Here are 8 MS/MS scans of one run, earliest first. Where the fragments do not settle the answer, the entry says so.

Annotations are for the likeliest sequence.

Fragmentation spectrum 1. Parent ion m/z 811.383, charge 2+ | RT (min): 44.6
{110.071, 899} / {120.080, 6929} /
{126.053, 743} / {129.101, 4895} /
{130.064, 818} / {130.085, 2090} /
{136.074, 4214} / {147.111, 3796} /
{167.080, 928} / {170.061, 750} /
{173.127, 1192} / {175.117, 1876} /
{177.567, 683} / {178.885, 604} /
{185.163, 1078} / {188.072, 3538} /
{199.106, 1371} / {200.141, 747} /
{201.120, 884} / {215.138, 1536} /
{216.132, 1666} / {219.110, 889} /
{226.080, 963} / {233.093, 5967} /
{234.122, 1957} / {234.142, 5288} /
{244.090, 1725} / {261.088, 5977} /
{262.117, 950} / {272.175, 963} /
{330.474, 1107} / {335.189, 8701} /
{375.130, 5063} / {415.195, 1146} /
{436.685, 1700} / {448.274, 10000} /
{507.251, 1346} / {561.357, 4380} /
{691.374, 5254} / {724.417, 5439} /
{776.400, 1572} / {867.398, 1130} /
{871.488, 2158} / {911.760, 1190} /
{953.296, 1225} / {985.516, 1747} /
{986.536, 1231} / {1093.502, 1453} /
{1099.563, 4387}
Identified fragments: 120.080 (imm F) | 129.101 (y1-H2O) | 130.085 (y1-NH3) | 136.074 (imm Y) | 147.111 (y1) | 215.138 (int LT) | 216.132 (y2-H2O) | 226.080 (int EN-H2O) | 233.093 (a2) | 234.122 (int NF-CO) | 234.142 (y2) | 244.090 (int EN) | 261.088 (b2) | 262.117 (int NF) | 335.189 (y3) | 375.130 (b3) | 448.274 (y4) | 561.357 (y5) | 724.417 (y6) | 871.488 (y7) | 1099.563 (y9)
Proposed peptide: MENFNNFYILTSK selected as M+1 (confidence 0.90)
Mods: none; Chemical formula: C74H109N17O22S; From protein: Serine/threonine-protein kinase 17B (STK17B, O94768)

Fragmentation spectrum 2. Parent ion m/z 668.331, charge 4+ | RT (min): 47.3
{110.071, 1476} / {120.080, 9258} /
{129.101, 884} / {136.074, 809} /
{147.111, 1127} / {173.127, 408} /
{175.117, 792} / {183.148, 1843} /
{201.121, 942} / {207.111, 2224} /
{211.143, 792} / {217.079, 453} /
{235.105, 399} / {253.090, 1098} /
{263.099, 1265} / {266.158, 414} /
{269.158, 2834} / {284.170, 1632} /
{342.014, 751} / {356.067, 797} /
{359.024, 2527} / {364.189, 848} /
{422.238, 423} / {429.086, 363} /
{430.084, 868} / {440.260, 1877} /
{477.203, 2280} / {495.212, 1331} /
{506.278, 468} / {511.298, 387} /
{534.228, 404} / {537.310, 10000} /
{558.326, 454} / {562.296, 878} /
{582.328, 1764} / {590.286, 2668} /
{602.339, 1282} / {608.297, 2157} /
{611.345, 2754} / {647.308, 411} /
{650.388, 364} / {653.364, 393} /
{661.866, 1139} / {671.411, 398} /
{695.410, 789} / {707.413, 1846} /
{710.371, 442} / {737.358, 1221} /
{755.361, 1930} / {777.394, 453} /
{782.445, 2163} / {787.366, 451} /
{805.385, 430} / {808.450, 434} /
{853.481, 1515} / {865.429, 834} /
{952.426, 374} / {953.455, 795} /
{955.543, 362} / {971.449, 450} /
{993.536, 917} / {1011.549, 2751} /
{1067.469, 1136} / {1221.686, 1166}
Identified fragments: 110.071 (imm H) | 120.080 (imm F) | 129.101 (y1-H2O) | 147.111 (y1) | 173.127 (int SL-CO) | 183.148 (int PL-CO) | 201.121 (int SL) | 207.111 (int SF-CO) | 211.143 (int PL) | 217.079 (int DT) | 235.105 (int SF) | 253.090 (int HD) | 263.099 (int FD) | 266.158 (y2-H2O) | 284.170 (y2) | 477.203 (b4-H2O) | 495.212 (b4) | 506.278 (y10++) | 511.298 (y4) | 582.328 (y5) | 590.286 (b5-H2O) | 602.339 (y12-H2O++) | 608.297 (b5) | 611.345 (y12++) | 653.364 (y13-NH3++) | 661.866 (y13++) | 695.410 (y6) | 710.371 (y14-H2O++) | 737.358 (b6-H2O) | 755.361 (b6) | 782.445 (y7) | 853.481 (y8) | 993.536 (y10-H2O) | 1011.549 (y10) | 1221.686 (y12)
Proposed peptide: EIHDLFQSFDDTPLGTASLAQVHK selected as M+1 (confidence 0.70); or EIHDLFQ(+0.98)SFDDTPLGTASLAQVHK (confidence 0.20)
Deamidation and a 13C precursor both add about 1 Da.
From protein: AarF domain-containing protein kinase 1 (ADCK1, Q86TW2)

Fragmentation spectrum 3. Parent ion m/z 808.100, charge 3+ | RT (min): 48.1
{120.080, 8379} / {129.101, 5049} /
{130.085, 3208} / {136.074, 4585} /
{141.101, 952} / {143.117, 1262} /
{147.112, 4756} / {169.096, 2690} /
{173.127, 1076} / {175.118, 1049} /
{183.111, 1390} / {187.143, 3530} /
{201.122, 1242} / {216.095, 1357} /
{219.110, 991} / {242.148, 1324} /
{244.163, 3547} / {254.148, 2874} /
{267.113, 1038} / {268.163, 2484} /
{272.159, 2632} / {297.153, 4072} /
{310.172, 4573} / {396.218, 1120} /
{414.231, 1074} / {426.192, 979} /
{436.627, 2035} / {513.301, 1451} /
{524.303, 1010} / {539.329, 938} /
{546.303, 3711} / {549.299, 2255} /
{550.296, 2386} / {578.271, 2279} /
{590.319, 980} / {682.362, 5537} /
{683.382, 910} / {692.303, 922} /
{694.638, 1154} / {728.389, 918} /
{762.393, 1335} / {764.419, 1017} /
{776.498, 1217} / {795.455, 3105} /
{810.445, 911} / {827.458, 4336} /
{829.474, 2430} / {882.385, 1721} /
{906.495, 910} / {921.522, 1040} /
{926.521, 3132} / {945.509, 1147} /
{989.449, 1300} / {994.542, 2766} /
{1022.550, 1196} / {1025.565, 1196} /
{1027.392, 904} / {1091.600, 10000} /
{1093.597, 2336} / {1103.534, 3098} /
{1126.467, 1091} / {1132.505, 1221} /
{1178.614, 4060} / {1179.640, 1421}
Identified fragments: 129.101 (y1-H2O) | 130.085 (y1-NH3) | 136.074 (imm Y) | 141.101 (int PA-CO) | 147.112 (y1) | 169.096 (int PA) | 173.127 (a2) | 183.111 (b2-H2O) | 201.122 (b2) | 216.095 (int QS) | 242.148 (int LQ) | 244.163 (a3) | 254.148 (b3-H2O) | 272.159 (b3) | 297.153 (int PAQ) | 310.172 (y2) | 513.301 (b5) | 524.303 (y4) | 546.303 (y10++) | 728.389 (b8) | 795.455 (y7) | 827.458 (b9) | 906.495 (y8-NH3) | 926.521 (b10) | 994.542 (y9) | 1091.600 (y10)
Proposed peptide: ISALQSAGVVVSMSPAQLGTTIYK selected as M+1 (confidence 0.90)
Mods: none; Chemical formula: C107H181N27O34S; From protein: Succinate--CoA ligase [ADP/GDP-forming] subunit alpha, mitochondrial (SUCLG1, P53597)

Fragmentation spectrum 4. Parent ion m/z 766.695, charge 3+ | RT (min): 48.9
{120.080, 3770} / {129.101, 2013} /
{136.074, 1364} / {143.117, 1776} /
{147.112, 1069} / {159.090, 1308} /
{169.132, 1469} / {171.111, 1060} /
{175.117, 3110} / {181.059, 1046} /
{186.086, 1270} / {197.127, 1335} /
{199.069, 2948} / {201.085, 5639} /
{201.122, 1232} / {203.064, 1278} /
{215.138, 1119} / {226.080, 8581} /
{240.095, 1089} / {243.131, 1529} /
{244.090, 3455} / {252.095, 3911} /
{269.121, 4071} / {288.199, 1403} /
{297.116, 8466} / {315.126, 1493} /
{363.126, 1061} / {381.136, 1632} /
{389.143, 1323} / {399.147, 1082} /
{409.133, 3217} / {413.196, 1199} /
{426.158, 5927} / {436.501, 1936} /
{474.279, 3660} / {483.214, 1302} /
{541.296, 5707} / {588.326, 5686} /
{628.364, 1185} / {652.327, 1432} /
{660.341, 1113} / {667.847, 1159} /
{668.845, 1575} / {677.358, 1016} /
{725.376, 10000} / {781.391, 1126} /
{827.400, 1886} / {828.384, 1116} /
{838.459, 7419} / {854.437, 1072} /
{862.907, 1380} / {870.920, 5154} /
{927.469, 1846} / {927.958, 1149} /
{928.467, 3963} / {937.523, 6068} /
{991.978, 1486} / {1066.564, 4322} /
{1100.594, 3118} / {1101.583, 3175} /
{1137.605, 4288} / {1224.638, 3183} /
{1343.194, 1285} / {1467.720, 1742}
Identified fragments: 159.090 (imm W) | 175.117 (y1) | 186.086 (int NA) | 201.085 (int AE) | 201.122 (int IS) | 215.138 (int EI-CO) | 226.080 (b2-H2O) | 243.131 (int EI) | 244.090 (b2) | 288.199 (y2) | 297.116 (b3-H2O) | 315.126 (b3) | 389.143 (int SWD) | 426.158 (b4-H2O) | 474.279 (y3) | 588.326 (y4) | 667.847 (y11-H2O++) | 725.376 (y5) | 827.400 (y13++) | 838.459 (y6) | 870.920 (y14++) | 937.523 (y7) | 991.978 (y16++) | 1066.564 (y8) | 1137.605 (y9) | 1224.638 (y10) | 1467.720 (y12)
Proposed peptide: ENAEISWDQSAEVLHNWIR selected as M+1 (confidence 0.90)
Mods: none; Chemical formula: C101H149N29O33; From protein: Mitochondrial 10-formyltetrahydrofolate dehydrogenase (ALDH1L2, Q3SY69)

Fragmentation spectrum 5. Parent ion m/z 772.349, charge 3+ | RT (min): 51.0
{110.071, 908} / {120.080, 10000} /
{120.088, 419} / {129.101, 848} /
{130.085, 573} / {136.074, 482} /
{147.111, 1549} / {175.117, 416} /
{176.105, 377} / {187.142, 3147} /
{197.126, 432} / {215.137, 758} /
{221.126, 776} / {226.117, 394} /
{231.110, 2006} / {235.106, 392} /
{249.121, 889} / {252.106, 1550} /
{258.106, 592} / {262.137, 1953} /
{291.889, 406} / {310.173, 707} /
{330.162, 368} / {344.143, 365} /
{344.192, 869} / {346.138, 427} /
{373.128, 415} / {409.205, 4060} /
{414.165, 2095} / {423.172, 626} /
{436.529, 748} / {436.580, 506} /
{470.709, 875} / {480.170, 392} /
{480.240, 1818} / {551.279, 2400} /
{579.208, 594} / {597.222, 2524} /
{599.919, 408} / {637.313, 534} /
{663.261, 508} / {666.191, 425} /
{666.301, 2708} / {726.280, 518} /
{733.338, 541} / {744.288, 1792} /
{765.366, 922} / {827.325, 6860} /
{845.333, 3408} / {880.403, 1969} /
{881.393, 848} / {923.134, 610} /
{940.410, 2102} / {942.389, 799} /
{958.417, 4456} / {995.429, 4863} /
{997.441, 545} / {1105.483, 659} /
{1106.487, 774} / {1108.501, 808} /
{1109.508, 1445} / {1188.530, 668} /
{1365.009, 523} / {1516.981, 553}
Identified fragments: 110.071 (imm H) | 120.080 (imm F) | 129.101 (y1-H2O) | 130.085 (y1-NH3) | 147.111 (y1) | 187.142 (int TL-CO) | 197.126 (int TL-H2O) | 215.137 (int TL) | 221.126 (int FT-CO) | 231.110 (int FT-H2O) | 249.121 (int FT) | 252.106 (b2) | 258.106 (int DAA) | 262.137 (y2) | 330.162 (int TLD) | 344.143 (int LDD) | 409.205 (y3) | 414.165 (b7-H2O++) | 423.172 (b7++) | 470.709 (b8-H2O++) | 480.240 (y4) | 551.279 (y5) | 579.208 (b5-H2O) | 597.222 (b5) | 666.301 (y6) | 726.280 (b6-H2O) | 744.288 (b6) | 765.366 (y7) | 827.325 (b7-H2O) | 845.333 (b7) | 880.403 (y8) | 940.410 (b8-H2O) | 958.417 (b8) | 995.429 (y9) | 1105.483 (b9) | 1106.487 (b9 iso1) | 1108.501 (y10) | 1109.508 (y10 iso1) | 1188.530 (b10-H2O)
Proposed peptide: HNTEDFTLFTLDDVDAAFDK selected as M+1 (confidence 0.90)
Mods: none; Chemical formula: C103H148N24O37; From protein: Cleavage and polyadenylation specificity factor subunit 2 (CPSF2, Q9P2I0)

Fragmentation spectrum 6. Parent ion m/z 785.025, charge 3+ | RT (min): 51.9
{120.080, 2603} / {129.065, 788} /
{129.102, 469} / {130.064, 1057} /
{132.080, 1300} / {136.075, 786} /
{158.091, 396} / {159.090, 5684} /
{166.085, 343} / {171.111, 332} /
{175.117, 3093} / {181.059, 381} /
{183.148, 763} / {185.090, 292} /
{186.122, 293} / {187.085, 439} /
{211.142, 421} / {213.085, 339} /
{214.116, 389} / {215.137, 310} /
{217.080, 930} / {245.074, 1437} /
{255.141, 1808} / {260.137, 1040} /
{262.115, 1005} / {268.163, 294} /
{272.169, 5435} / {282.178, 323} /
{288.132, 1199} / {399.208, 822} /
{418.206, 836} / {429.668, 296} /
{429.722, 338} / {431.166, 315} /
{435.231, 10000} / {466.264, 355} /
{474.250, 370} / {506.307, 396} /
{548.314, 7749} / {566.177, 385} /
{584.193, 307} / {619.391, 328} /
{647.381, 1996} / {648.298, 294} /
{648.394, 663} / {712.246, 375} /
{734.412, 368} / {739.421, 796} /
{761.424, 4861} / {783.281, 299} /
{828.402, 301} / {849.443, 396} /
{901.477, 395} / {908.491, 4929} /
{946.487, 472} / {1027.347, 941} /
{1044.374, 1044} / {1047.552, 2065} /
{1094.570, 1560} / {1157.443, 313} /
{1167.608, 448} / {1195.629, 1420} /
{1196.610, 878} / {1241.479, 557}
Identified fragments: 120.080 (imm F) | 136.075 (imm Y) | 158.091 (y1-NH3) | 159.090 (imm W) | 175.117 (y1) | 186.122 (int NV-CO) | 214.116 (int NV) | 215.137 (int IT) | 217.080 (a2) | 245.074 (b2) | 255.141 (y2-NH3) | 260.137 (int TW-CO) | 262.115 (int FN) | 272.169 (y2) | 288.132 (int TW) | 418.206 (y3-NH3) | 435.231 (y3) | 548.314 (y4) | 584.193 (b6-NH3) | 647.381 (y5) | 712.246 (b7-NH3) | 761.424 (y6) | 908.491 (y7) | 1027.347 (b10-NH3) | 1044.374 (b10) | 1094.570 (y8) | 1241.479 (b12-NH3)
Proposed peptide: DEGGNQQDEAITWFNVIYPR selected as M+1 (confidence 0.70); or DEGGNQQ(+0.98)DEAITWFNVIYPR (confidence 0.05); or DEGGN(+0.98)QQDEAITWFNVIYPR (confidence 0.05); or DEGGNQ(+0.98)QDEAITWFNVIYPR (confidence 0.05)
From protein: Bifunctional arginine demethylase and lysyl-hydroxylase JMJD6 (JMJD6, Q6NYC1)

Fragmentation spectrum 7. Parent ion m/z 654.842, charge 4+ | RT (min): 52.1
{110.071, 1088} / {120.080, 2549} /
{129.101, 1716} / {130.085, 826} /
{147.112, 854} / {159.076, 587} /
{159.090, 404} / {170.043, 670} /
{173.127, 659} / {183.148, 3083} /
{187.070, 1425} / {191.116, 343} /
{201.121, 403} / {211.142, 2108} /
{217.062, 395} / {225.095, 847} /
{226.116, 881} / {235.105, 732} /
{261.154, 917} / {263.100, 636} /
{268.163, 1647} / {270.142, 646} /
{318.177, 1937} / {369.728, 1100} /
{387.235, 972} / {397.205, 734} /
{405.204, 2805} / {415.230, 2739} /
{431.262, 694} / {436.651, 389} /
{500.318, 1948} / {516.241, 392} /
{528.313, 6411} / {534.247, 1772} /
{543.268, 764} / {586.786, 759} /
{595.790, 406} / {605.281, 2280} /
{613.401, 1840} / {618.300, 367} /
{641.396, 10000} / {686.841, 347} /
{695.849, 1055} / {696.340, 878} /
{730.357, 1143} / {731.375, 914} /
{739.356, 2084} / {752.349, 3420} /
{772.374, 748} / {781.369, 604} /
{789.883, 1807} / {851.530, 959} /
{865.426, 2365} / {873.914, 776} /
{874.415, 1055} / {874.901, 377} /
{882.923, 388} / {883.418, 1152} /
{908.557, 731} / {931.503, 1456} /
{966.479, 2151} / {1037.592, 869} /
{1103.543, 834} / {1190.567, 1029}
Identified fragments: 110.071 (imm H) | 120.080 (imm F) | 129.101 (y1-H2O) | 130.085 (y1-NH3) | 147.112 (y1) | 159.076 (int GE-CO) | 173.127 (int SL-CO) | 183.148 (a2) | 187.070 (int GE) | 201.121 (int SL) | 211.142 (b2) | 225.095 (int SH) | 261.154 (y2) | 268.163 (int PIG) | 318.177 (y3) | 397.205 (int PLGE) | 405.204 (y4) | 415.230 (int PIGF) | 431.262 (int IGFI) | 500.318 (a5) | 516.241 (y5-H2O) | 528.313 (b5) | 534.247 (y5) | 543.268 (y10-H2O++) | 586.786 (y11-H2O++) | 595.790 (y11++) | 605.281 (y6) | 613.401 (a6) | 641.396 (b6) | 686.841 (y13-H2O++) | 695.849 (y13++) | 730.357 (y14-H2O++) | 739.356 (y14++) | 752.349 (y7) | 781.369 (y15-NH3++) | 789.883 (y15++) | 851.530 (b8) | 865.426 (y8) | 873.914 (y17-H2O++) | 874.415 (y17-H2O++ iso1) | 882.923 (y17++) | 883.418 (y17++ iso1) | 908.557 (b9) | 966.479 (y9) | 1037.592 (b10) | 1103.543 (y10) | 1190.567 (y11)
Proposed peptide: IPIGFIPLGETSSLSHTLFAESGNK selected as M+1 (confidence 0.90)
Mods: none; Chemical formula: C119H187N29O37; From protein: Acylglycerol kinase, mitochondrial (AGK, Q53H12)

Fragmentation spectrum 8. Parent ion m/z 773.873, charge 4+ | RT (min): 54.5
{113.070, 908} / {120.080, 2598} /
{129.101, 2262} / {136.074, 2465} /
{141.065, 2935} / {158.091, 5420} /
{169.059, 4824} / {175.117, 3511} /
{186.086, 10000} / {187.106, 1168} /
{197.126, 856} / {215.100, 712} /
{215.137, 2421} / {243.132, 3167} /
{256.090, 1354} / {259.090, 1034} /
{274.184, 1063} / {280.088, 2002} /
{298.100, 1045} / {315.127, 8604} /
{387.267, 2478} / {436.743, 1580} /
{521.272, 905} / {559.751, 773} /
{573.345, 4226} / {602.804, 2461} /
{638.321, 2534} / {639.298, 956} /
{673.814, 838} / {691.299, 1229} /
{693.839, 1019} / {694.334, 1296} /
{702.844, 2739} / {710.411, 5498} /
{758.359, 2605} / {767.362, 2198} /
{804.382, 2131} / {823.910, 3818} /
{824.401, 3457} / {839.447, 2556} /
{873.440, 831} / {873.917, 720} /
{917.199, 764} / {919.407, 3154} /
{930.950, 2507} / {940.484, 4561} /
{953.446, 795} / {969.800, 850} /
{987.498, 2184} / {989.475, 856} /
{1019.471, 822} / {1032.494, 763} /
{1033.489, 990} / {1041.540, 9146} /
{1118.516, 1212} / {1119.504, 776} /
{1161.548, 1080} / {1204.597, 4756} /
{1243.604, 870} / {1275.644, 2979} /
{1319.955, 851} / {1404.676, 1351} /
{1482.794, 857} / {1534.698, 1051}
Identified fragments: 120.080 (imm F) | 136.074 (imm Y) | 158.091 (a2) | 169.059 (b2-NH3) | 175.117 (y1) | 186.086 (b2) | 187.106 (int DV-CO) | 215.100 (int DV) | 215.137 (int EI-CO) | 243.132 (int EI) | 259.090 (int EE) | 274.184 (y2) | 298.100 (b3-NH3) | 315.127 (b3) | 387.267 (y3) | 521.272 (y8++) | 559.751 (b10++) | 573.345 (y4) | 602.804 (y9++) | 638.321 (y10++) | 673.814 (b12++) | 693.839 (y11-H2O++) | 694.334 (y11-NH3++) | 702.844 (y11++) | 710.411 (y5) | 758.359 (y12-H2O++) | 767.362 (y12++) | 823.910 (y13++) | 839.447 (y6) | 873.440 (y14++) | 930.950 (y15++) | 940.484 (y7) | 987.498 (y16++) | 1041.540 (y8) | 1204.597 (y9) | 1275.644 (y10) | 1404.676 (y11)
Proposed peptide: NAEIGNKDFELDVLEEAYTTEHWLVR selected as M+1 (confidence 0.90)
Mods: none; Chemical formula: C138H207N35O46; From protein: Dolichyl-diphosphooligosaccharide--protein glycosyltransferase subunit STT3A (STT3A, P46977)

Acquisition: The specimen is from Homo sapiens. Proteins were proteolysed with trypsin. The spectra were recorded with HCD fragmentation.